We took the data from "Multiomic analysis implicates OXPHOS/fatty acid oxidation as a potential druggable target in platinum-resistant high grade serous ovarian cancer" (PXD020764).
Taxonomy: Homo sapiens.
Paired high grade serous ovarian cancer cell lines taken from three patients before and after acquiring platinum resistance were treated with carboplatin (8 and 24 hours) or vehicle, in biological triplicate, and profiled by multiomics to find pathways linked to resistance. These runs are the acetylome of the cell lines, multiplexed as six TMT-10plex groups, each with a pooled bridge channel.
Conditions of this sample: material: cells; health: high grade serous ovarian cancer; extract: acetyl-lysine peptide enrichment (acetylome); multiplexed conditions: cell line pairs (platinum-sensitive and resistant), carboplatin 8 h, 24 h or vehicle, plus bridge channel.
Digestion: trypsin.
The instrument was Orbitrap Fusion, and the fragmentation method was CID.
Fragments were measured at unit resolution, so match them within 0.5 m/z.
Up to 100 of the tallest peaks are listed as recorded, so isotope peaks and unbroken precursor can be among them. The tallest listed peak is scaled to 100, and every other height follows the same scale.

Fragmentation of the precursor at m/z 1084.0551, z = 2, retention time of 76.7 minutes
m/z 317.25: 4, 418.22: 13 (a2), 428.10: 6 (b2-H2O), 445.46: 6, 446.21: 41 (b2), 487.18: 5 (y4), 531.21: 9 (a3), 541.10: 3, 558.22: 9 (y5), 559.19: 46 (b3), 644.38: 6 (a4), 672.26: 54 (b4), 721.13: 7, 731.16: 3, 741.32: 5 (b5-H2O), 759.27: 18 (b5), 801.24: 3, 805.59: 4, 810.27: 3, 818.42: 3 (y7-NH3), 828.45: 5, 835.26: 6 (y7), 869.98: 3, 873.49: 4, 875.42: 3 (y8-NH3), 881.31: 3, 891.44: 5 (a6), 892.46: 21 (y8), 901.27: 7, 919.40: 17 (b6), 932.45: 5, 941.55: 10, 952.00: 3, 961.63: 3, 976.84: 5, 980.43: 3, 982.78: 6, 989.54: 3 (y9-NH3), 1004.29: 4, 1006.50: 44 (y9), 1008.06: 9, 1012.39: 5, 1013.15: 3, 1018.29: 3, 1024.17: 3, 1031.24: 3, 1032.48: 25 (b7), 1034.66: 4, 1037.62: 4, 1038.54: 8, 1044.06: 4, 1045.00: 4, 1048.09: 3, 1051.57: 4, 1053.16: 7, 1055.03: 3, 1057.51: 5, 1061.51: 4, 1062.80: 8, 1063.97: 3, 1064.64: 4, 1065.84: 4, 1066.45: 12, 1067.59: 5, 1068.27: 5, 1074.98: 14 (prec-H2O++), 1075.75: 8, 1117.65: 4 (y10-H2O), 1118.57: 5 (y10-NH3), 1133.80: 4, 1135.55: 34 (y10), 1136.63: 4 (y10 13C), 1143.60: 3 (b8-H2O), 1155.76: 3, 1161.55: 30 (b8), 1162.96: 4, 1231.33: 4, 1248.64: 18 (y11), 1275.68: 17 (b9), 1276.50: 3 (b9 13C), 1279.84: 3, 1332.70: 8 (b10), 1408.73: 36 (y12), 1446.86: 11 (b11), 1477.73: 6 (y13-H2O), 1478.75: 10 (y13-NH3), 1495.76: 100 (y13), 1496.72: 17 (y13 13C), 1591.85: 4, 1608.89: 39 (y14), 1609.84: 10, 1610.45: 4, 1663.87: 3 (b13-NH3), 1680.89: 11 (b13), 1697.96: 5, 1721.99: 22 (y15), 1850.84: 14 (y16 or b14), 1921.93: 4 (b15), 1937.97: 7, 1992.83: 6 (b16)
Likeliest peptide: (+229.16)-SELISC(+57.02)IENGNYAK(+42.01)AAR - firm
PTMs: a TMT 6/10/11-plex tag on the N-terminus, carbamidomethylation on C6 and acetylation on K14
Calculated mass: 2166.0942 Da
Explained intensity: 74%
Cleavages seen: 14 of 16
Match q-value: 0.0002
From protein: Bromodomain-containing protein 1 (BRD1, O95696)